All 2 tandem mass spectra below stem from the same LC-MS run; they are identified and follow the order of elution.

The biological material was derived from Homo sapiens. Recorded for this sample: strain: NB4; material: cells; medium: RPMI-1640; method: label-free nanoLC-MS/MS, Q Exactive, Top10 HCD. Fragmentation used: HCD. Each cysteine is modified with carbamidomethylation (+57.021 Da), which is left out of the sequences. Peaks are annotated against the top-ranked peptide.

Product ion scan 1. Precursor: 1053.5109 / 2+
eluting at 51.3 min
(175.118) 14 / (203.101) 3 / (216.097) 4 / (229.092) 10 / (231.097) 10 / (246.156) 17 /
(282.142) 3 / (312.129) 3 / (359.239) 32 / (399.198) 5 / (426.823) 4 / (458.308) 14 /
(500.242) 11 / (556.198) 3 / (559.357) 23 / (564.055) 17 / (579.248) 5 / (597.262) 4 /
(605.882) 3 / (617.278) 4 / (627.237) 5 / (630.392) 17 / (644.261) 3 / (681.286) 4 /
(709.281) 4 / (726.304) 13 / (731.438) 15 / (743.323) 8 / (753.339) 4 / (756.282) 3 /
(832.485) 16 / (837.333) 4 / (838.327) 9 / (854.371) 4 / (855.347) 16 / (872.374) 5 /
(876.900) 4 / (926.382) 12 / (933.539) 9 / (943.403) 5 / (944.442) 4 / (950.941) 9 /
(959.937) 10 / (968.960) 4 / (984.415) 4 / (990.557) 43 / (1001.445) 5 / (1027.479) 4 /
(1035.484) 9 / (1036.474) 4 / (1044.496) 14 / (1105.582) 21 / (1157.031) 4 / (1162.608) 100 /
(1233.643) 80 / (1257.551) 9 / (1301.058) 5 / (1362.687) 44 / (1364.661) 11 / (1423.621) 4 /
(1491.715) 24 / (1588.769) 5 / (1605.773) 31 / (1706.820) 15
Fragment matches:
ion	m/z
y1	175.118
internal TT	203.101
internal NT	216.097
internal NN	229.092
y2	246.156
y3	359.239
b4	399.198
y4	458.308
b5	500.242
y5	559.357
b6-NH3	597.262
y6	630.392
b7-NH3	726.304
y7	731.438
b7	743.323
y8	832.485
b8-H2O	854.371
b8-NH3	855.347
b8	872.374
b9-NH3	926.382
y9	933.539
b9	943.403
y10	990.557
p-NH3^2	1044.496
y11	1105.582
y12	1162.608
y13	1233.643
y14	1362.687
y15	1491.715
y16	1605.773
y17	1706.820
Hits:
- VANNTNEEAGDGTTTATVLAR as its M+1 isotope (90%)
Calculated mass: 2104.0033 Da | Precursor neutral mass: 2105.007 Da (M+1 peak)

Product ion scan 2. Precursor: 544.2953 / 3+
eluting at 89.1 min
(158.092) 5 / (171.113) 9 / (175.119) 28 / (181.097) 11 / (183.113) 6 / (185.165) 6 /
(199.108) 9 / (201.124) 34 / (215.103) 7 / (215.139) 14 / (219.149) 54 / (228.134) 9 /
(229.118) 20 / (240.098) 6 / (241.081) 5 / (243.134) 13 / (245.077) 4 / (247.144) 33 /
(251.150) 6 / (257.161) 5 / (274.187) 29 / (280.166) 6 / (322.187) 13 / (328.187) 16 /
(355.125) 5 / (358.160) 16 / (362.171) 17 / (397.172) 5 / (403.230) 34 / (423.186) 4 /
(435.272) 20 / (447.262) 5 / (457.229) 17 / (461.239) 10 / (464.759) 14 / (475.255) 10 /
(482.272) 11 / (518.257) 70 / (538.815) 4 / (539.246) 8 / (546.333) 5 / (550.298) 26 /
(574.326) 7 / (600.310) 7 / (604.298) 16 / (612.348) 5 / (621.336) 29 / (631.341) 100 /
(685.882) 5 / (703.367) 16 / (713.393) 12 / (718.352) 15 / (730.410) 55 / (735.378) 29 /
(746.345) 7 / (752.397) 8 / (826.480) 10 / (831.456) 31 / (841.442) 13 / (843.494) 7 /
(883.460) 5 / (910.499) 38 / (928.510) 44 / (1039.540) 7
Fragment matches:
ion	m/z
y1-NH3	158.092
internal PT-CO	171.113
y1	175.119
internal PT-H2O	181.097
internal TV-H2O	183.113
internal PT	199.108
internal TV	201.124
internal VD	215.103
internal LE-CO	215.139
a2	219.149
internal DL	229.118
internal LE	243.134
internal DE	245.077
b2	247.144
y2-NH3	257.161
y2	274.187
internal VDL	328.187
internal DLE	358.160
internal FVD	362.171
y3	403.230
internal VDLE	457.229
b4	461.239
y8^2	464.759
internal FVDL	475.255
y4	518.257
b5	574.326
y5	631.341
b6	703.367
y6	730.410
y7	831.456
b8-H2O	883.460
y8-H2O	910.499
y8	928.510
y9-H2O	1039.540
Hits:
- VFVDLEPTVIDEVR (99%)
Calculated mass: 1629.8614 Da | Precursor neutral mass: 1629.864 Da